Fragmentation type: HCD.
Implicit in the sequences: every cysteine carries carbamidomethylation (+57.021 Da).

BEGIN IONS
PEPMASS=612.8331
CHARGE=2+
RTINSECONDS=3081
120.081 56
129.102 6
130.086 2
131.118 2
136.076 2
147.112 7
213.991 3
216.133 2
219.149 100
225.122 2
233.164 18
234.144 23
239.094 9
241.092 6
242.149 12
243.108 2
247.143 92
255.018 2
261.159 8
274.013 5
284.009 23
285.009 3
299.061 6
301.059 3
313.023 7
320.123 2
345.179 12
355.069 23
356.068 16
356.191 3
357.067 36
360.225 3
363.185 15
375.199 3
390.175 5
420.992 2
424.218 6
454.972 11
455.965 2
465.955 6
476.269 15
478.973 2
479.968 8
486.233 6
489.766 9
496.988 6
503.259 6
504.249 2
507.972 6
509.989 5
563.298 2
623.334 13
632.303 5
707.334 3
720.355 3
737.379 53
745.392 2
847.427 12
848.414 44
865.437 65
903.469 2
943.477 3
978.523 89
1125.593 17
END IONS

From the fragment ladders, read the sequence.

Taking the precursor at m/z 612.8331 with its charge of 2+, we get a neutral mass of 1223.652 Da.

The y-ion series, read from the C-terminus, with a start of 19.018 (water plus a proton):
y1 147.112: +128.094 = K
y2 234.144: +87.032 = S
y3 363.185: +129.041 = E
y4 476.269: +113.084 = L/I
y5 623.334: +147.065 = F
y6 737.379: +114.045 = N
y7 865.437: +128.058 = Q
y8 978.523: +113.086 = L/I
y9 1125.593: +147.070 = F
Step from the final y ion to the whole peptide (MH+): 99.07 = V

b series | from N-terminus | start H+ (1.007):
b2 247.143: +246.136 = a gap, perhaps F + V
b3 360.225: +113.082 = L/I

Result: VFIQNFLESK, 1223.655 Da (calculated). These steps cannot tell L from I.

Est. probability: 0.99
Fragment ions:
120.081 immonium F
129.102 y1-H2O
130.086 y1-NH3
147.112 y1
216.133 y2-H2O
219.149 a2
233.164 int. FI-CO
234.144 y2
242.149 int. IQ
243.108 int. QN
247.143 b2
261.159 int. FI
345.179 y3-H2O
356.191 int. IQN
360.225 b3
363.185 y3
375.199 int. NFL
390.175 int. QNF
424.218 y7-H2O++
476.269 y4
489.766 y8++
503.259 int. FIQN
563.298 y9++
623.334 y5
720.355 y6-NH3
737.379 y6
847.427 y7-H2O
848.414 y7-NH3
865.437 y7
978.523 y8
1125.593 y9